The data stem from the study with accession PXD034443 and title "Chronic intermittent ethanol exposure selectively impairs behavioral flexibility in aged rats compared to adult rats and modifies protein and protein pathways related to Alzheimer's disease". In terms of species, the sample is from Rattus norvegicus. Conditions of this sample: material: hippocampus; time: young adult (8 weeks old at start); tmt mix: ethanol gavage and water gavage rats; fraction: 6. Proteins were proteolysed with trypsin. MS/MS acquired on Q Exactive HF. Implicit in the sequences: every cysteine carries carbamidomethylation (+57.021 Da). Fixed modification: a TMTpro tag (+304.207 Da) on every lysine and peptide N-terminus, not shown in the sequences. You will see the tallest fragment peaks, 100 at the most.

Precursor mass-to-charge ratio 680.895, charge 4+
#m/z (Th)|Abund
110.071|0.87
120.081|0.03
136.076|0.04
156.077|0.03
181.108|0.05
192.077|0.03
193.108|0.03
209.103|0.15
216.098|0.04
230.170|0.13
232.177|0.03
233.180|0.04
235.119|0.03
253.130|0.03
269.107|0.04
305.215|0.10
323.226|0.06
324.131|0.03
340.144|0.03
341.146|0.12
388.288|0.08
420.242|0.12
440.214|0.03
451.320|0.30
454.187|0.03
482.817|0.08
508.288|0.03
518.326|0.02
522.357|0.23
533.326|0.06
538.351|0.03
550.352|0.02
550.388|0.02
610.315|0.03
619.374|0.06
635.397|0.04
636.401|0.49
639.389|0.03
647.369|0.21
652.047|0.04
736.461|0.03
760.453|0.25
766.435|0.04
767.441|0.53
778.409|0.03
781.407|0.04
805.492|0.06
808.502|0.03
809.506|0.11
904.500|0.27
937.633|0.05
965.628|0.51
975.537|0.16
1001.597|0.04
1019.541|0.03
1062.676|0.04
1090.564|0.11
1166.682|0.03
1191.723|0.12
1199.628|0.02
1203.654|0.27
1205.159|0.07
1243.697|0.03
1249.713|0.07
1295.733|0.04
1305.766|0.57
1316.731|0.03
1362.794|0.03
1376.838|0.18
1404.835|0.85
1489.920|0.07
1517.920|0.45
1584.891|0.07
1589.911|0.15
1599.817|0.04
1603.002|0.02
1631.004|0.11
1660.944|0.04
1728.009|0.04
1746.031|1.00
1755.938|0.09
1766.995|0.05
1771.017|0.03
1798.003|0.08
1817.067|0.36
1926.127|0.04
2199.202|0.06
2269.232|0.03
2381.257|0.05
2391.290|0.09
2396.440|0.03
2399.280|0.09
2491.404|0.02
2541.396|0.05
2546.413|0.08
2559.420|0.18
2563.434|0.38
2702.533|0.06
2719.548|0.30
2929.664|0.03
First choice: DLKPENVLLDAHMNAK
ID confidence: 0.99
Elemental formula: C102[13C]21H205N25[15N]6O34S
Theoretical neutral mass: 2719.5513 Da
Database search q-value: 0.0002
Protein: 5'-AMP-activated protein kinase catalytic subunit alpha-1 (Prkaa1, P54645)
Position in protein: 150-165
Organism: Rattus norvegicus
Neutral mass: 2719.551 Da
Fragment annotation:
110.07  imm H
181.11  int AH-CO
209.10  int AH
269.11  int HM
305.22  cleaved tag
324.13  int DAH
340.14  int AHM
341.15  int PEN
420.24  b1
440.21  int PENV
451.32  y1
454.19  int AHMN
522.36  y2
533.33  b2
619.37  y3-NH3
636.40  y3
652.05  b12 3+
767.44  y4
904.50  y5
937.63  a3
965.63  b3
975.54  y6
1062.68  b4
1090.56  y7
1191.72  b5
1203.65  y8
1305.77  b6
1316.73  y9
1376.84  a7
1404.84  b7
1489.92  a8
1517.92  b8
1603.00  a9
1631.00  b9
1728.01  b10-H2O
1746.03  b10
1755.94  y13
1817.07  b11
2199.20  b14